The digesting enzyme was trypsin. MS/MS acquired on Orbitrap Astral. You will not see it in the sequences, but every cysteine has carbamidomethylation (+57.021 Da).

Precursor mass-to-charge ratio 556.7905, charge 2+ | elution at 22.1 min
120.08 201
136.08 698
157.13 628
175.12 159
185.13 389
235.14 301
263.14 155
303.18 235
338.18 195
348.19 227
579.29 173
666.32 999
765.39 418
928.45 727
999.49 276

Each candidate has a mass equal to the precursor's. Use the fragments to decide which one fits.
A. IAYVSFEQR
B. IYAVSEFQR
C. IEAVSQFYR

Selected: A, IAYVSFEQR. The number of matched b and y ions is 9 for A, 7 for B and 3 for C.

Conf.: secure
Ions assigned:
| m/z | ion |
|---|---|
| 120.08 | immonium F |
| 136.08 | immonium Y |
| 157.13 | a_2+ |
| 175.12 | y_1+ |
| 185.13 | b_2+ |
| 235.14 | int(YV-CO) |
| 263.14 | int(YV) |
| 303.18 | y_2+ |
| 348.19 | b_3+ |
| 579.29 | y_4+ |
| 666.32 | y_5+ |
| 765.39 | y_6+ |
| 928.45 | y_7+ |
| 999.49 | y_8+ |